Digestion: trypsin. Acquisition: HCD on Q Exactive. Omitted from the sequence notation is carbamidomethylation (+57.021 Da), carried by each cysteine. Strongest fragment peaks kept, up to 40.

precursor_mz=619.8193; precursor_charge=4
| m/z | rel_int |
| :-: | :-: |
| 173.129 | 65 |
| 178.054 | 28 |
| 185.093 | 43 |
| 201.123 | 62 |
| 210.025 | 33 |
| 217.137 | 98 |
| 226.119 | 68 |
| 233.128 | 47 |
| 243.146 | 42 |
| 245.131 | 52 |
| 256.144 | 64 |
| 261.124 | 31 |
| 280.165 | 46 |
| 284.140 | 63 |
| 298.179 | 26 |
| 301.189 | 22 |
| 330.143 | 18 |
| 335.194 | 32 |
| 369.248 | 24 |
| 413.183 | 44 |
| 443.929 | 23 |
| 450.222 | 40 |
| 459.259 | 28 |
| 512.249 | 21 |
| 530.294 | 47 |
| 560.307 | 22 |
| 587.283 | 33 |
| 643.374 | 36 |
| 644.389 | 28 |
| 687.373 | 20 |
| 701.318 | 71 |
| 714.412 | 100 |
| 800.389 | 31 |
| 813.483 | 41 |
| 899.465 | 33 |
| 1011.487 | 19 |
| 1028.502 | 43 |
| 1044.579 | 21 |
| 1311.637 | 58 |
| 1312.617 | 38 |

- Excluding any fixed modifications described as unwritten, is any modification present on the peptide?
  No, none.

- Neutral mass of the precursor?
  2475.248 Da. Working: subtract the proton mass 1.00728 from the m/z, then multiply by 4.

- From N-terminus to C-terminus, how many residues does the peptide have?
  It contains 21 residues.

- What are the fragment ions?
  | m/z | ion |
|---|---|
| 233.128 | a(2) |
| 261.124 | b(2) |
| 280.165 | int PSL-H2O |
| 298.179 | int PSL |
| 330.143 | b(3)-H2O |
| 335.194 | y(3) |
| 413.183 | int PWE |
| 450.222 | y(4) |
| 512.249 | int PWEV |
| 560.307 | b(5) |
| 587.283 | y(5) |
| 701.318 | y(6) |
| 800.389 | y(7) |
| 899.465 | y(8) |
| 1011.487 | y(9)-NH3 |
| 1028.502 | y(9) |
| 1311.637 | y(11) |

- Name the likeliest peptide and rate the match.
  YPSLVSYNKLPWEVVNHDSTK
Reliability: confident

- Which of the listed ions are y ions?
  y3, y4, y5, y6, y7, y8, y9 and y11.